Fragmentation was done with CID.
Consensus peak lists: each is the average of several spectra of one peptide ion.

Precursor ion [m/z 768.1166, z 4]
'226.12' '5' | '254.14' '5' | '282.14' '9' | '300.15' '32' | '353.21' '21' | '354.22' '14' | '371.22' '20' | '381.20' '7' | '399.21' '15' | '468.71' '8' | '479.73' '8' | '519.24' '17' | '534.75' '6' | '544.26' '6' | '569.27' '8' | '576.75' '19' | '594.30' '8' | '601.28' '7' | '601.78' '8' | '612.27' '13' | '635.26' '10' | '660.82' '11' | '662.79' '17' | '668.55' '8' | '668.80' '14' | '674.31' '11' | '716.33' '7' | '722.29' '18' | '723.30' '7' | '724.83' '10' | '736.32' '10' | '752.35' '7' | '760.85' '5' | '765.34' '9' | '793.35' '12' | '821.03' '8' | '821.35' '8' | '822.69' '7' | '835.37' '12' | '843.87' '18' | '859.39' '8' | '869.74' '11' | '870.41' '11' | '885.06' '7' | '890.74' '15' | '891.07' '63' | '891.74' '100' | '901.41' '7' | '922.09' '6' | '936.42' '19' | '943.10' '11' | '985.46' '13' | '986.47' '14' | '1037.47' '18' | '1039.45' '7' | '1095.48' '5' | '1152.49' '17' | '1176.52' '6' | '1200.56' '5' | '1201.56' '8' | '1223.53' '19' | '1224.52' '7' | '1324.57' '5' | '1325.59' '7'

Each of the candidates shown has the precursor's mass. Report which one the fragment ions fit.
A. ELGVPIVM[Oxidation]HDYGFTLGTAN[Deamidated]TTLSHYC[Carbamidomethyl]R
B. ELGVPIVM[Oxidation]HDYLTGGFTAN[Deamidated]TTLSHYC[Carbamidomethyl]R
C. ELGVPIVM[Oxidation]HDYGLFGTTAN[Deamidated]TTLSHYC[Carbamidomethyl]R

Option B. b and y ions with a match: 19 for A, 22 for B and 19 for C.

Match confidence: high
Peak annotations:
ion	m/z
int(GVP)	254.14
b3-H2O	282.14
b3	300.15
a4	371.22
b4-H2O	381.20
b4	399.21
y7²⁺	468.71
y8²⁺	519.24
y9²⁺	576.75
int(PIVM[Oxidation]H)	594.30
y10²⁺	612.27
y4	635.26
y11²⁺	662.79
y5	722.29
y5+i	723.30
y12²⁺	736.32
y14²⁺	793.35
y21³⁺	821.03
y21³⁺+i	821.35
y6	835.37
y15²⁺	843.87
y23³⁺	891.07
y7	936.42
y25³⁺	943.10
y8	1037.47
y18²⁺	1039.45
y9	1152.49
y10	1223.53
y10+i	1224.52
y11	1324.57
y11+i	1325.59